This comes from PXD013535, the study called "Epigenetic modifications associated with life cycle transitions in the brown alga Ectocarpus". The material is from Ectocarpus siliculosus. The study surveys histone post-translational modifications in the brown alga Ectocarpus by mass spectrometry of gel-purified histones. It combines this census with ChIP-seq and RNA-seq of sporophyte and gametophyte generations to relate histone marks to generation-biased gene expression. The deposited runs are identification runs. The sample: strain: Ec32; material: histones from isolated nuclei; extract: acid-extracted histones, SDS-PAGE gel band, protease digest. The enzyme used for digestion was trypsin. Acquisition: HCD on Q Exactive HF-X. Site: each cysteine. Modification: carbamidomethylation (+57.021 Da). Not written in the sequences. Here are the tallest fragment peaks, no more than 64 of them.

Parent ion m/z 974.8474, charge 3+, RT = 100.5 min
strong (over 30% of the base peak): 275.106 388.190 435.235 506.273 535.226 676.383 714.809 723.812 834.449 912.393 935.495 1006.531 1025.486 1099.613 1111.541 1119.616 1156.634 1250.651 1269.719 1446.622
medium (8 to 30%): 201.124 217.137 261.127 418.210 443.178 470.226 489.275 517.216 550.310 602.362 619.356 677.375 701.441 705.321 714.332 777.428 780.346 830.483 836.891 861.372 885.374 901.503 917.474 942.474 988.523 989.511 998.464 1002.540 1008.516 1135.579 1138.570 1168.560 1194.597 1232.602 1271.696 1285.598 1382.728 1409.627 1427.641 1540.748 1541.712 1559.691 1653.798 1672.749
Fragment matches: y4 = 489.275 | y5 = 602.362 | y6 = 701.441 | y7 = 830.483 | y8 = 901.503 | y9 = 1002.540 | y10 = 1099.613 | y10^2 = 550.310 | y11 = 1156.634 | y12 = 1269.719 | y24^2 = 1250.651 | b8 = 885.374 | b9 = 998.464 | b10 = 1111.541 | b11 = 1168.560 | b14 = 1427.641 | b14^2 = 714.332 | b15 = 1540.748 | b16 = 1653.798 | b14-H2O = 1409.627 | b14-H2O^2 = 705.321 | a2 = 201.124
Peptide: IDGHFEGELIGN[Deamidated]GSLIIGPTAEVISNLR (good)
Mods: deamidation on N12
Monoisotopic mass: 2921.5135 Da
Precursor error: +2.4 ppm
Bonds covered: 16 of 27
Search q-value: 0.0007
Source protein: Polymer-forming cytoskeletal protein (Esi_0172_0013, D7FMX5)
Location: 101-128
Observed mass: 2921.520 Da
Order taken from the database: I1-H4, F5-E8, N12-S14, S25-R28